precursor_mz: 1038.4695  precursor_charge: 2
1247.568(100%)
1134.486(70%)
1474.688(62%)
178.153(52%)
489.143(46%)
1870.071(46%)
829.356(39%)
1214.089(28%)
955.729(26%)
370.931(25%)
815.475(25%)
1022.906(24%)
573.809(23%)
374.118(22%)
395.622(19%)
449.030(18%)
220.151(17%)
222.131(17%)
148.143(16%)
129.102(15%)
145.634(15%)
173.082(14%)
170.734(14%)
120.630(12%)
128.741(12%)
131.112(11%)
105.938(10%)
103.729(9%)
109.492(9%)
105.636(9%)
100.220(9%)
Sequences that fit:
1. DEEDINIIDTEEDLERQ	0.90
Molecular formula: C84H134N22O39
Precursor error: +3.2 ppm
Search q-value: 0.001
Fragment assignments: 1247.568 [y10] | 1134.486 [y9] | 1474.688 [y12] | 489.143 [b4] | 829.356 [b7] | 374.118 [b3]

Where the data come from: Source species: Bos taurus. No digest: the peptides were measured without adding a protease.